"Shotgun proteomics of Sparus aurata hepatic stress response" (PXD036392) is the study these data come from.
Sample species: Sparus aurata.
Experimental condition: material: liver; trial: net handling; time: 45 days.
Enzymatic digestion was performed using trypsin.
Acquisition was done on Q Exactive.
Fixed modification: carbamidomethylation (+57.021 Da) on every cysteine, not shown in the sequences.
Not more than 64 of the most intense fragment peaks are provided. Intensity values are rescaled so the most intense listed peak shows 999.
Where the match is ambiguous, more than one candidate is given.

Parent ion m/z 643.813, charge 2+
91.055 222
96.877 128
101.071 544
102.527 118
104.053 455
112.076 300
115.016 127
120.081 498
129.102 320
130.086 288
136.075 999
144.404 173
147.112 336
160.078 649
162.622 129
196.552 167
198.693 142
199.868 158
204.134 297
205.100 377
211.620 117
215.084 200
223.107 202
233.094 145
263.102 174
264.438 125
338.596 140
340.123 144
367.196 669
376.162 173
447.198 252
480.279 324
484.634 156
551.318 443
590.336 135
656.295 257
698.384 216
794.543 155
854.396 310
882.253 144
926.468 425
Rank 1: MTQNNFAIGYK (99%)
Modifications: none
Formula: C57H87N15O17S
Bonds covered: 7 of 10
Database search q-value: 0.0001
Source protein: Non-selective voltage-gated ion channel VDAC2 (VDAC2, A0A671X7H7)
Taxon: Sparus aurata
Measured neutral mass: 1285.611 Da
Order not shown by the fragments: M1-T2, G9-Y10
Matched peaks:
91.055 222 ?
96.877 128 ?
101.071 544 Imm-Q
102.527 118 ?
104.053 455 Imm-M
112.076 300 ?
115.016 127 ?
120.081 498 Imm-F
129.102 320 y1-H2O
130.086 288 y1-NH3
136.075 999 Imm-Y
144.404 173 ?
147.112 336 y1
160.078 649 ?
162.622 129 ?
196.552 167 ?
198.693 142 ?
199.868 158 ?
204.134 297 ?
205.100 377 a2
211.620 117 ?
215.084 200 b2-H2O
223.107 202 ?
233.094 145 b2
263.102 174 ?
264.438 125 ?
338.596 140 ?
340.123 144 ?
367.196 669 y3
376.162 173 internal-NNF
447.198 252 internal-NNFA
480.279 324 y4
484.634 156 ?
551.318 443 y5
590.336 135 ?
656.295 257 ?
698.384 216 y6
794.543 155 ?
854.396 310 ?
882.253 144 ?
926.468 425 y8